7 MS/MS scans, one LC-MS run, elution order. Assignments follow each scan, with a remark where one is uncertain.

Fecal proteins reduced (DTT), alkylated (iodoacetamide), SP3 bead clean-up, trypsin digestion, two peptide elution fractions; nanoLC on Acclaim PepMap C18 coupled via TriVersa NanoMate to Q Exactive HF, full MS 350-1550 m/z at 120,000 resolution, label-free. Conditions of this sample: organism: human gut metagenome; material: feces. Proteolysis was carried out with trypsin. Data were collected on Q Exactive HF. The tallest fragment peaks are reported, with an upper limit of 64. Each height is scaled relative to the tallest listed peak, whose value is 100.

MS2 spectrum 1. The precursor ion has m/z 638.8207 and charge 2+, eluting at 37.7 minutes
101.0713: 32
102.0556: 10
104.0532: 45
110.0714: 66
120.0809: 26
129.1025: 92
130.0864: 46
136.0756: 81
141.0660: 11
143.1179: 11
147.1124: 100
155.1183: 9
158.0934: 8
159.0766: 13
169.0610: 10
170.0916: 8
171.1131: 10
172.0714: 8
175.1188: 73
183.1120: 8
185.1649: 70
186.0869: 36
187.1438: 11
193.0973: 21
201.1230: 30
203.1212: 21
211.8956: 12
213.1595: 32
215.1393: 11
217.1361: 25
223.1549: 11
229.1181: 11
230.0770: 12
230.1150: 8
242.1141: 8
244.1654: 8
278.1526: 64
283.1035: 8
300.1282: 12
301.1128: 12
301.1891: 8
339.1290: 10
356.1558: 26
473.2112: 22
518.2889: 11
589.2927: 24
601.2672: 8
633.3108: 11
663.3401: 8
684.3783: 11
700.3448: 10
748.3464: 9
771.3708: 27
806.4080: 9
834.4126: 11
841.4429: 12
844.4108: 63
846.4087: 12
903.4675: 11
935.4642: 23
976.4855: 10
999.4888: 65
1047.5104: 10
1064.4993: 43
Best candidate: SRNDQVALDMK [85%]
Formula: C51H89N17O19S
Identified fragments: 101.07 Q immonium; 104.05 M immonium; 129.10 y(1)-H2O; 130.09 y(1)-NH3; 147.11 y(1); 278.15 y(2); 473.21 b(4); 601.27 b(5); 700.34 b(6); 771.37 b(7); 999.49 b(9)

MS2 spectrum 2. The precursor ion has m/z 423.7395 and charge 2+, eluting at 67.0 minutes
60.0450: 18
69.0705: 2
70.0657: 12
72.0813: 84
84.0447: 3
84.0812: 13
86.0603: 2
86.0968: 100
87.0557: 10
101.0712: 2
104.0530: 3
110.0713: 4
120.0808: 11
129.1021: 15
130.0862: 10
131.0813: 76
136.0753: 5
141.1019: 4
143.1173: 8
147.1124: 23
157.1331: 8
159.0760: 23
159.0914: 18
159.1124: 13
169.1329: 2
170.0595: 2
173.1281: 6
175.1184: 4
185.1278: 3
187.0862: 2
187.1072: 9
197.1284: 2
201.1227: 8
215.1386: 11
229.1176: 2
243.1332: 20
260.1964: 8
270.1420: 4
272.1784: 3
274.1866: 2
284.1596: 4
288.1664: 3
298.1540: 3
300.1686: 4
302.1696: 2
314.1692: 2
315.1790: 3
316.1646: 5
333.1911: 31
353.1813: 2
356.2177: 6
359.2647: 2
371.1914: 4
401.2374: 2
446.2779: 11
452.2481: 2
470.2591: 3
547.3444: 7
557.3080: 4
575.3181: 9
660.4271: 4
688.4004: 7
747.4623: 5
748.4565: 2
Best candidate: SALEIWK [85%]
Formula: C40H63N9O11
Identified fragments: 60.05 a(1); 84.04 E-H2O immonium; 84.08 K-NH3 immonium; 86.10 L/I immonium; 129.10 y(1)-H2O; 130.09 y(1)-NH3; 131.08 a(2); 147.11 y(1); 157.13 internal AL-CO; 159.08 b(2); 159.09 W immonium; 185.13 internal AL; 215.14 internal LE-CO; 243.13 internal LE; 300.17 internal IW; 314.17 internal ALE; 315.18 y(2)-H2O; 316.16 y(2)-NH3; 333.19 y(2); 356.22 internal LEI; 446.28 y(3); 557.31 y(4)-H2O; 575.32 y(4); 688.40 y(5)

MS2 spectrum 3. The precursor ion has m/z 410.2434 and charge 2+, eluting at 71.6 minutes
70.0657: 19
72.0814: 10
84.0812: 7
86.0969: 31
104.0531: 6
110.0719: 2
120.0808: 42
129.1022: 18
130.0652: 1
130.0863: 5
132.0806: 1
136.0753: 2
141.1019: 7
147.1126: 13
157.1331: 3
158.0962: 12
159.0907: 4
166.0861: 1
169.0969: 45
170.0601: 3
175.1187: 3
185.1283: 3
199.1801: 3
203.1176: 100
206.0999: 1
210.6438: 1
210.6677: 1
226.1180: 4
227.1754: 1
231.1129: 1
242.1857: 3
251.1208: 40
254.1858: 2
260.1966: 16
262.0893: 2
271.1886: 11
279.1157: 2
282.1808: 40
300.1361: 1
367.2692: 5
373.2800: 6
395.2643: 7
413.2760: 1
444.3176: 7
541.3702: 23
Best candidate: FMPAILK [85%]
Formula: C40H66N8O8S
Identified fragments: 70.07 P immonium; 84.08 K-NH3 immonium; 86.10 L/I immonium; 104.05 M immonium; 120.08 F immonium; 129.10 y(1)-H2O; 130.09 y(1)-NH3; 141.10 internal PA-CO; 147.11 y(1); 157.13 internal AI-CO; 169.10 internal PA; 185.13 internal AI; 199.18 internal IL-CO; 227.18 internal IL; 242.19 y(2)-H2O; 251.12 a(2); 260.20 y(2); 271.19 y(5)++; 279.12 b(2); 282.18 internal PAI; 300.14 internal MPA; 373.28 y(3); 395.26 internal PAIL; 444.32 y(4); 541.37 y(5)

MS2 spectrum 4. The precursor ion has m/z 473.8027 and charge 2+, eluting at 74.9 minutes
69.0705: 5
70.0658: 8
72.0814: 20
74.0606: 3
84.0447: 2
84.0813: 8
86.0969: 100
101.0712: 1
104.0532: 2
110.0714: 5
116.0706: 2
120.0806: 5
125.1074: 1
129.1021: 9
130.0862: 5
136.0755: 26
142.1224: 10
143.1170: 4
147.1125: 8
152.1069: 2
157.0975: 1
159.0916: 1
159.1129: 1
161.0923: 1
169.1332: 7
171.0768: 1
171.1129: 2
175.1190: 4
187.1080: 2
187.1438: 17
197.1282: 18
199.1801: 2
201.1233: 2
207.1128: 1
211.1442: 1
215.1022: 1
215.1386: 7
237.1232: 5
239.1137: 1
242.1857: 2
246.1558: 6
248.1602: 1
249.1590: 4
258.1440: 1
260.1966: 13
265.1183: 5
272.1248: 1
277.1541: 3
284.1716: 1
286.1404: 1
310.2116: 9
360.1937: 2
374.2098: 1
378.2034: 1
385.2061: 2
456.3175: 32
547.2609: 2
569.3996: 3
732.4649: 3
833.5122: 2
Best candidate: LTIYPVIK [75%]
Identified fragments: 70.07 P immonium; 72.08 V immonium; 74.06 T immonium; 84.08 K-NH3 immonium; 86.10 L/I immonium; 129.10 y(1)-H2O; 130.09 y(1)-NH3; 136.08 Y immonium; 147.11 y(1); 187.14 a(2); 197.13 b(2)-H2O; 215.14 b(2); 242.19 y(2)-H2O; 249.16 internal IY-CO; 260.20 y(2); 277.15 internal IY; 310.21 b(3)-H2O; 360.19 internal YPV; 374.21 internal IYP; 378.20 internal TIY; 456.32 y(4); 732.46 y(6); 833.51 y(7)

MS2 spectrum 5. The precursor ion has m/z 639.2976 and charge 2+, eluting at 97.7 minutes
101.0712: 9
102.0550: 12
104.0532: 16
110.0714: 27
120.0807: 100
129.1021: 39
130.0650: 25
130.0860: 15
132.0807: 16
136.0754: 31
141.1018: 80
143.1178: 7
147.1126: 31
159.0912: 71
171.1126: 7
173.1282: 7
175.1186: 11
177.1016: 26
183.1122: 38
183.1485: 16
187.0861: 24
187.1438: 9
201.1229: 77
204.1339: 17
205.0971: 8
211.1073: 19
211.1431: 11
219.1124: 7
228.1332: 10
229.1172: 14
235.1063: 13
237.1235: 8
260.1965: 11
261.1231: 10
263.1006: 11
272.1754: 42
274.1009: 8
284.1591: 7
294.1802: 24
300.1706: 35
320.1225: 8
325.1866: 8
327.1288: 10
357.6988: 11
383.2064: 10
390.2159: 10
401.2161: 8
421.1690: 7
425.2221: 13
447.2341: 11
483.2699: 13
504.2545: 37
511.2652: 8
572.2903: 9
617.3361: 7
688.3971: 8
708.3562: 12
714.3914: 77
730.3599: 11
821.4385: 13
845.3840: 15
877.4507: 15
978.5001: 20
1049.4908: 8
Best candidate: EVGFDSAFMFK [98%]
Formula: C60H84N12O17S
Identified fragments: 102.06 a(1); 104.05 M immonium; 120.08 F immonium; 129.10 y(1)-H2O; 130.09 y(1)-NH3; 147.11 y(1); 201.12 a(2); 211.11 b(2)-H2O; 229.12 b(2); 274.10 internal DSA; 294.18 y(2); 320.12 internal GFD; 421.17 internal FDSA; 425.22 y(3); 572.29 y(4); 730.36 y(6); 845.38 y(7)

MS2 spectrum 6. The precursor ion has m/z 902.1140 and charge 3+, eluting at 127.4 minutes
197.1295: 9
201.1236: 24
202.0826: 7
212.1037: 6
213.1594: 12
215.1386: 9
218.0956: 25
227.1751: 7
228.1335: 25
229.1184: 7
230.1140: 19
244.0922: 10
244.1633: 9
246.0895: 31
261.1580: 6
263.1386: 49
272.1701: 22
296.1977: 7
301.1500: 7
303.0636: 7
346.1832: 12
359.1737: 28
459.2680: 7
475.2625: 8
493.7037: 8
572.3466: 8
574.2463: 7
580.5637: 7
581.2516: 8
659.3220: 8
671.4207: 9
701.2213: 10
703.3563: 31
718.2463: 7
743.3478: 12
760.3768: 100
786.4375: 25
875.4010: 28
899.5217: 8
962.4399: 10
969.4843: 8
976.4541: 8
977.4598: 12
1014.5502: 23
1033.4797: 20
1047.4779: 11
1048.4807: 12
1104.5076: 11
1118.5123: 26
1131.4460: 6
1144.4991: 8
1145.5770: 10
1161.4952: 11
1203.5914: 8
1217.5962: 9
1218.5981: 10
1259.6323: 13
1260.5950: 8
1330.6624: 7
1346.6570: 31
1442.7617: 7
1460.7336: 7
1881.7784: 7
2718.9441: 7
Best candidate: none found

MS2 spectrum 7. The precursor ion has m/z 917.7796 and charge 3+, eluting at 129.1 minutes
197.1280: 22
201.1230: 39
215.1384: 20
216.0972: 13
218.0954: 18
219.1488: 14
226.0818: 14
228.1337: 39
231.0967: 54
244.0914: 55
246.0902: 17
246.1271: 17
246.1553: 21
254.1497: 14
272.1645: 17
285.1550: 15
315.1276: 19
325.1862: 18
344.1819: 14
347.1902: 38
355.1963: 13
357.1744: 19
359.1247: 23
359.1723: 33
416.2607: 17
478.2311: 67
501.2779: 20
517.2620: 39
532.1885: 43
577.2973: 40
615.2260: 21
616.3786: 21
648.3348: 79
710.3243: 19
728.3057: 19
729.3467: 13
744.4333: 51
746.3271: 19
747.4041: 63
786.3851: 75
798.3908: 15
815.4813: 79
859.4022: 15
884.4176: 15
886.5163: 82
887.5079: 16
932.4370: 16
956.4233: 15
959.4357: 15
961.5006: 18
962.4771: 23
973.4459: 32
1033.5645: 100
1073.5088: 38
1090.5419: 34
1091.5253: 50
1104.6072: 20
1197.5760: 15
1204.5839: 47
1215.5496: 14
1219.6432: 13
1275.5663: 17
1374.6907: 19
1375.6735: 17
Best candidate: unidentified